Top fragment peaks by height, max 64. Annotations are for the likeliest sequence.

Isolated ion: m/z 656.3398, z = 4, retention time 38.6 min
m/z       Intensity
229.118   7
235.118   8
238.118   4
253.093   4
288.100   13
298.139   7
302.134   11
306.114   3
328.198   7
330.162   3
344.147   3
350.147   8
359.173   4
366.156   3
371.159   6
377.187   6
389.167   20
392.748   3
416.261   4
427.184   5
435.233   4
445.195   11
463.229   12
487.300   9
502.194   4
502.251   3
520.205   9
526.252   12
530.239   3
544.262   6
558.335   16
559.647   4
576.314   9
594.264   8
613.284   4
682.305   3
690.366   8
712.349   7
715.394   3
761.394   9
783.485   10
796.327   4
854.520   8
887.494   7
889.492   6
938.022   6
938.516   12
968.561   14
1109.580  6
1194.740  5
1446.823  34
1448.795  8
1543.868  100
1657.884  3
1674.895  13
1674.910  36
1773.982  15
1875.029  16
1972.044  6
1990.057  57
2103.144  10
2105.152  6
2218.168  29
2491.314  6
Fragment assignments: 1543.868 -> y15 | 1990.057 -> y19 | 1674.910 -> y16 | 1446.823 -> y14 | 2218.168 -> y21 | 389.167 -> internal SSVD | 558.335 -> y6 | 1875.029 -> y18 | 1773.982 -> y17 | 968.561 -> y10 | 288.100 -> b3-H2O | 938.516 -> y18^2 13C | 463.229 -> internal PHDL | 302.134 -> internal SVD | 445.195 -> internal DIDT | 2103.144 -> y20 | 783.485 -> y8 | 520.205 -> b5 | 487.300 -> y5 | 576.314 -> internal PHDLI | 854.520 -> y9 | 350.147 -> internal PHD | 235.118 -> internal PH | 328.198 -> y7^2 | 887.494 -> y17^2 | 229.118 -> internal DI | 1109.580 -> y21^2 | 1972.044 -> y19-H2O | 2491.314 -> y24 | 938.022 -> y18^2 | 1194.740 -> y12 | 502.194 -> b5-H2O | 416.261 -> y4 | 253.093 -> internal HD | 1657.884 -> y16-NH3 | 306.114 -> b3 | 715.394 -> y14-NH3^2 | 344.147 -> internal DID
Sequence: MSSVDIDTVMPHDLINAKPAAAAVR
Assignment confidence: confident
Also possible: nothing close
Molecular formula: C112H188N32O36S2
Calculated mass: 2621.3305 Da
Error: -0.2 ppm
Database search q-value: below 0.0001
Protein match: DNA-directed RNA polymerase subunit beta (rpoB, B8GZW7)
Protein positions: 487-511

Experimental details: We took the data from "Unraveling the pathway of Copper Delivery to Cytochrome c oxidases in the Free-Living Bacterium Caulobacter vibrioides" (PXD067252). The biological source of the sample is Caulobacter vibrioides NA1000. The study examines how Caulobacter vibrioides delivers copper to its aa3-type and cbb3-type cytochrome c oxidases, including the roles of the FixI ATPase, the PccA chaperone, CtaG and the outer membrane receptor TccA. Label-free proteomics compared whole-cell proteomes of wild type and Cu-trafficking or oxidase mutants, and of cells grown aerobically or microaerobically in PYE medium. Conditions of this sample: strain: NA1000; material: whole cells. The peptides result from digestion with trypsin. Spectra from timsTOF Pro.